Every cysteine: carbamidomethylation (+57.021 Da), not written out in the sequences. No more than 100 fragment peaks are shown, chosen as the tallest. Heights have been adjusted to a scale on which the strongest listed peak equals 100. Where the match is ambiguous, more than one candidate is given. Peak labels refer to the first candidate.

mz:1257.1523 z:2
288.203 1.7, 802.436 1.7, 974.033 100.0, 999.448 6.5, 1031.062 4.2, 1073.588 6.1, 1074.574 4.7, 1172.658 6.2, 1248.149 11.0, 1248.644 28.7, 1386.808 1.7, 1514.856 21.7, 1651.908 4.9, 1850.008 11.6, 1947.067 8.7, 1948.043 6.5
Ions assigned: 288.203 = y2+ | 802.436 = y7+ | 1073.588 = y10+ | 1172.658 = y11+ | 1386.808 = y13+ | 1514.856 = y15+ | 1651.908 = y16+ | 1850.008 = y18+ | 1947.067 = y19+ | 974.033 = y19++ | 1031.062 = y20++ | 1074.574 = y21++ | 999.448 = b9+ | 1248.149 = precursor-H2O++ | 1248.644 = precursor-NH3++
Best match: TTYSNPPTHGATIVATVLNSAELR
Reliability: fairly high, 90%
Elemental formula: C109H177N31O37 | Intensity explained: 97% | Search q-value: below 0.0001 | Protein: Aminotransferase (tyrB, Q88LG1) | Position in protein: 283-306 | Protein's organism: Pseudomonas putida | Observed mass: 2512.290 Da

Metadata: This one is from Pseudomonas putida KT2440. Conditions of this sample: strain: PaW85 (KT2440 isogenic); material: whole cells; genotype: rluA deletion; medium: M9 glucose + casamino acids; time: mid-log phase. Cleaved with trypsin. The spectra were recorded on LTQ Orbitrap XL.